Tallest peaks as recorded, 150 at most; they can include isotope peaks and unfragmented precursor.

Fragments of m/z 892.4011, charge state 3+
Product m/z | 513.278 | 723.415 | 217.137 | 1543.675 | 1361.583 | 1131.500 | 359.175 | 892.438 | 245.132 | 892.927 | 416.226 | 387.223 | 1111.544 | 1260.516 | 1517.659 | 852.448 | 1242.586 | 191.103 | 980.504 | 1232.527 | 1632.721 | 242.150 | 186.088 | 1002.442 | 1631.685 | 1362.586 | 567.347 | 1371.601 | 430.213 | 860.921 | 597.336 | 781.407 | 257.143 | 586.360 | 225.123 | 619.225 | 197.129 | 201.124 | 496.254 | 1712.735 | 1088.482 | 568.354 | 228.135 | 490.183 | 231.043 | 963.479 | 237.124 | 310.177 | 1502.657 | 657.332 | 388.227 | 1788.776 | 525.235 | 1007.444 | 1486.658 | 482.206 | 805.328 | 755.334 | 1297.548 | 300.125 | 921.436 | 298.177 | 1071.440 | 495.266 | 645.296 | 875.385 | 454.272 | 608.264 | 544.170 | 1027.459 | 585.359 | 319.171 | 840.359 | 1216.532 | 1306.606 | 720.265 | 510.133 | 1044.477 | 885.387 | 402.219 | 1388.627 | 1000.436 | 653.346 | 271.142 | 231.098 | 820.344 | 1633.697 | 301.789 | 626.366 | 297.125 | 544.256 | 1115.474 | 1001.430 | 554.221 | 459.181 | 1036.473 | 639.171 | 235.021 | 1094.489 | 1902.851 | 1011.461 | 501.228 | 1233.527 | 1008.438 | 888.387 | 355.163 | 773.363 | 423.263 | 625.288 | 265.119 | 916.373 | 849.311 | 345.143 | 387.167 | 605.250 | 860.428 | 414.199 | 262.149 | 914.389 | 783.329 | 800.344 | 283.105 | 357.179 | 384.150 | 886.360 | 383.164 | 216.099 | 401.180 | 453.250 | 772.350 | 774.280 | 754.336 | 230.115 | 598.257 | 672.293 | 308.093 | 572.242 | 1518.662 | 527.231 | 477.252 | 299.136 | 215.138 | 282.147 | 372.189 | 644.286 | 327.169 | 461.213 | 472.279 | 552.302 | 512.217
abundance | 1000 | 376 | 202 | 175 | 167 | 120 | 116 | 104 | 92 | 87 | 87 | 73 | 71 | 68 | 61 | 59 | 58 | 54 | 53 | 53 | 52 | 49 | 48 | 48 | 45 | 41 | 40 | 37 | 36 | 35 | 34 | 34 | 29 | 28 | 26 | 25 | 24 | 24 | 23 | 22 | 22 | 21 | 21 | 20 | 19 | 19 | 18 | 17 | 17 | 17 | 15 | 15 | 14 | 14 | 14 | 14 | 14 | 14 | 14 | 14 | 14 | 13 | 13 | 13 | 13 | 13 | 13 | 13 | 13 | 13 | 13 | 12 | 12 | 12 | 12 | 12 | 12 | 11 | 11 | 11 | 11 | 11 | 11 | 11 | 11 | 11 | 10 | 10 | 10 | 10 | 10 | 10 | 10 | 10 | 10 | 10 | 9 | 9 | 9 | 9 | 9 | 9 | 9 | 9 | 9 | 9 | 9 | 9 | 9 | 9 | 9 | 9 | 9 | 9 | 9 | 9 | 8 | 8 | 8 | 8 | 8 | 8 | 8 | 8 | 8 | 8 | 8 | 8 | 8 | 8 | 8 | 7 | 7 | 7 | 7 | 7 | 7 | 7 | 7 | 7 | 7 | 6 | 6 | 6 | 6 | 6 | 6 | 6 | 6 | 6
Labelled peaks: 186.088 = int. NA, 201.124 = int. VT, 216.099 = int. NT, 217.137 = a2+, 228.135 = int. LN, 230.115 = int. TQ, 231.098 = int. TE, 245.132 = b2+, 257.143 = y5++, 262.149 = y2+, 271.142 = int. GVN, 319.171 = y3+, 345.143 = int. TQD, 359.175 = b3+, 372.189 = int. NGVT, 401.180 = int. NANT, 402.219 = a4+, 416.226 = y4+, 430.213 = b4+, 459.181 = int. NTQD, 495.266 = y5-H2O+, 496.254 = y5-NH3+, 513.278 = y5+, 527.231 = b5-NH3+, 544.256 = b5+, 619.225 = int. C(gsh)PI, 626.366 = y6+, 639.171 = int. TEC(gsh), 645.296 = b6+, 672.293 = y10-H2O++, 723.415 = y7+, 773.363 = b7+, 888.387 = b8+, 1007.444 = y17-NH3++, 1027.459 = b10-NH3+, 1044.477 = b10+, 1131.500 = y8+, 1361.583 = y10+, 1362.586 = y10+ 13C, 1517.659 = y12+, 1518.662 = y12+ 13C, 1902.851 = y16+
Leading candidate: MLNANTQDGVNGVTEC(gsh)PIPPGSR
Probability: 90%
Mods: glutathionylation on C16 | Formula: C107H175N33O41S3 | Theoretical neutral mass: 2674.1785 Da | Precursor mass error: +1.1 ppm | Share of listed intensity explained: 55% | Bond coverage: 17 of 22 | Taxon: Sordaria macrospora | Order not fixed by the main ion series: M1-L2, G9-V10, G12-V13, T14-E15, S22-R23

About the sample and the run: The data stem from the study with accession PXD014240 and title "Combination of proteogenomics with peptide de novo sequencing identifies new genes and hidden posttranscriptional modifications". The sample material stems from Sordaria macrospora. The peptides come from proteins digested with trypsin.